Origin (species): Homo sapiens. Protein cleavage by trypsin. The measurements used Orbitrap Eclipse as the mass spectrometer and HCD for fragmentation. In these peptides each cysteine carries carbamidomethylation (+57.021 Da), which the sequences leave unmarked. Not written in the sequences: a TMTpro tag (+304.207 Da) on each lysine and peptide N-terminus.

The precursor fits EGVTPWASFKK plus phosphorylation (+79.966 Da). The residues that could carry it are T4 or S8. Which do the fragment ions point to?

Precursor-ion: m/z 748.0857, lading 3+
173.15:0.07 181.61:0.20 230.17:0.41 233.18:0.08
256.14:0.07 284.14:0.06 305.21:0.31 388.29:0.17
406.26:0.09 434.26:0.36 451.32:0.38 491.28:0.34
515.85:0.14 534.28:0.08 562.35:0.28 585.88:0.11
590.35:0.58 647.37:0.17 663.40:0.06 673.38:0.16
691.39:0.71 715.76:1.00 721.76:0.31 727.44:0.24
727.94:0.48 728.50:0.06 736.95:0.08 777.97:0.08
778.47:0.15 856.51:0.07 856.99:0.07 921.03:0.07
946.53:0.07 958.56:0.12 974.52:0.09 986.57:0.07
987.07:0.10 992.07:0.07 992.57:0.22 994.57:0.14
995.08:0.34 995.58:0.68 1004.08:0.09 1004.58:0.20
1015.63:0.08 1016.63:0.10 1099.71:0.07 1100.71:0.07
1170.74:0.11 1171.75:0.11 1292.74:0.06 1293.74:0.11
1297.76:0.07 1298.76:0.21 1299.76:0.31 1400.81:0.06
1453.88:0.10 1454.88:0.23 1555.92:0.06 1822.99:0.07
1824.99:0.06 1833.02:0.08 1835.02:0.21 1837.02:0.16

The site is S8: EGVTPWAS[+79.9663]FKK. b4 at 691.39 and b6 at 974.52: consistent with S8, not with T4.

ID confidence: almost certain
Marked peaks: intact tag = 305.21, a1 = 406.26, b1 = 434.26, y1 = 451.32, b2 = 491.28, y3++ = 515.85, a3 = 562.35, y5-H3PO4++ = 585.88, b3 = 590.35, a4 = 663.40, b4-H2O = 673.38, b4 = 691.39, y7-H3PO4++ = 727.44, y8-H3PO4++ = 777.97, a6 = 946.53, b6 = 974.52, y4-H3PO4 = 1099.71, y4-H3PO4 M+1 = 1100.71, y5-H3PO4 = 1170.74, y5-H3PO4 M+1 = 1171.75, y7-H3PO4 = 1453.88